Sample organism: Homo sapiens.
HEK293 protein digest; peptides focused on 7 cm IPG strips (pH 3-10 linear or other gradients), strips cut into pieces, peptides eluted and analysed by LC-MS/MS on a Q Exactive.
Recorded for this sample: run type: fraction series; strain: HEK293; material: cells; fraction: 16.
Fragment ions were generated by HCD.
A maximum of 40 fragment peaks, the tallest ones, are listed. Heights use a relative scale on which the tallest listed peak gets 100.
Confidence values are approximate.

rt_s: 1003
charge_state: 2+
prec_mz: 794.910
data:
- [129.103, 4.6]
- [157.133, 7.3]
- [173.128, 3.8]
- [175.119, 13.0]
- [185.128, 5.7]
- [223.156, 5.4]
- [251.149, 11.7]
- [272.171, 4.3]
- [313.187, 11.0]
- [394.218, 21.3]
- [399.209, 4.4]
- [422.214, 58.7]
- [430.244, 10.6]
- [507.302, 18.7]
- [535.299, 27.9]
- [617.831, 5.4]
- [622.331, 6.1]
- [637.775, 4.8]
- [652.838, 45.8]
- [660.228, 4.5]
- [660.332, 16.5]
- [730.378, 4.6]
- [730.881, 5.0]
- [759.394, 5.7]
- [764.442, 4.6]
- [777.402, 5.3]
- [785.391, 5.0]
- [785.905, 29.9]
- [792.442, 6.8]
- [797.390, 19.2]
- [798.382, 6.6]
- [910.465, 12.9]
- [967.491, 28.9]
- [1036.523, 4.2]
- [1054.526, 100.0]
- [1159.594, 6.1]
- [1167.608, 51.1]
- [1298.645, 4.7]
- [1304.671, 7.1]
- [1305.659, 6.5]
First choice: AGGVHISGLHTESAPR (99%)
Modifications: none
Chemical formula: C67H109N23O22
Theoretical neutral mass: 1587.8118 Da
Intensity explained: 86%
Protein: Fatty acid synthase (FASN, P49327)
Location: 1089-1104
Organism: Homo sapiens
Observed mass: 1587.805 Da
Order not shown by the fragments: G3-V4, T11-E12, S13-A14
Ions assigned: [(175.12, "y1"), (223.16, "int(HI-28)"), (251.15, "int(HI)"), (272.17, "y2"), (394.22, "a5"), (422.21, "b5"), (430.24, "y4"), (507.30, "a6"), (535.30, "b6"), (622.33, "b7"), (652.84, "y12^2"), (660.33, "y6"), (730.88, "y14^2"), (759.39, "y15^2"), (764.44, "a9"), (785.91, "p-18^2"), (792.44, "b9"), (797.39, "y7"), (910.47, "y8"), (967.49, "y9"), (1036.52, "y10-18"), (1054.53, "y10"), (1159.59, "b12"), (1167.61, "y11"), (1304.67, "y12")]